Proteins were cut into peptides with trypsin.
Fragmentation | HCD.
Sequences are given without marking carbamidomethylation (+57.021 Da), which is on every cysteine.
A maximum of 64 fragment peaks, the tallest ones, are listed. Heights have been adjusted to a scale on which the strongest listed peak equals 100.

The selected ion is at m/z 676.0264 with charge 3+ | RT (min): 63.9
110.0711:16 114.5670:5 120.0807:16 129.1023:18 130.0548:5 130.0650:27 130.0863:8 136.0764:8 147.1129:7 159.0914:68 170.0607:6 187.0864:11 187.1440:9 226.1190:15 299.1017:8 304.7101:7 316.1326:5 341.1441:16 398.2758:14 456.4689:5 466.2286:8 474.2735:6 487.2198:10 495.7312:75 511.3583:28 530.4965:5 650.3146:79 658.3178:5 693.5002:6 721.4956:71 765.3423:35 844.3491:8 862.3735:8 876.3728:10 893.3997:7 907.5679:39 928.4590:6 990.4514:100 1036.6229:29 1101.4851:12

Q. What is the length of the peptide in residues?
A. It has 18 residues.

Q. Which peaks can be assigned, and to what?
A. [(147.1129, "y1 +K"), (466.2286, "y4 +FGD"), (650.3146, "y6 +PS"), (765.3423, "y7 +D"), (893.3997, "y8 +Q"), (990.4514, "y9 +P"), (495.7312, "y9^2"), (398.2758, "b4"), (511.3583, "b5 +L"), (304.7101, "b6^2 +P"), (721.4956, "b7 +I"), (907.5679, "b8 +W"), (1036.6229, "b9 +E"), (129.1023, "y1-18"), (130.0863, "y1-17"), (876.3728, "y8-17"), (487.2198, "y9-17^2"), (1101.4851, "y10-18"), (693.5002, "a7"), (226.1190, "int PQ"), (341.1441, "int PQD"), (120.0807, "Imm-F"), (159.0914, "Imm-W")]

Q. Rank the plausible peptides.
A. KGVILPIWEPQDPSFGDK (0.99)